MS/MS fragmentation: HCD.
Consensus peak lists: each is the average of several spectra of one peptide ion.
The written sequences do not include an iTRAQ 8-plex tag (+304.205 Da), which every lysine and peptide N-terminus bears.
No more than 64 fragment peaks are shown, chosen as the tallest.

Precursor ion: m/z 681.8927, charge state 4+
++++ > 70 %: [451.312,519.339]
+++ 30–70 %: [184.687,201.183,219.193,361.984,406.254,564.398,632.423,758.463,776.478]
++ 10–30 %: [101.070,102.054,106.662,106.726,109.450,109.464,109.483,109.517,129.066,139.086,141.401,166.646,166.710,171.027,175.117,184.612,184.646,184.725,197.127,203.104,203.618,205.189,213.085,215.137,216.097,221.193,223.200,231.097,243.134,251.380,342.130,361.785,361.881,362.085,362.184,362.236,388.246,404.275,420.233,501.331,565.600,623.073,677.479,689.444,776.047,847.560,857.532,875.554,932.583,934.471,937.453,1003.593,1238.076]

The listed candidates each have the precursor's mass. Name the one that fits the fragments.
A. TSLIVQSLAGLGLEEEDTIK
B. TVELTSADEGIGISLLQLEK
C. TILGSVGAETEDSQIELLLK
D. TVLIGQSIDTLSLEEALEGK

Option C.

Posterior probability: 99%
Fragment matches: [(101.070, "imm(Q)"), (102.054, "imm(E)"), (406.254, "b1"), (451.312, "y1"), (501.331, "b2-H2O"), (519.339, "b2"), (564.398, "y2"), (632.423, "b3"), (677.479, "y3"), (689.444, "b4"), (758.463, "b5-H2O"), (776.478, "b5"), (847.560, "a6"), (857.532, "b6-H2O"), (875.554, "b6"), (932.583, "b7"), (1003.593, "b8")]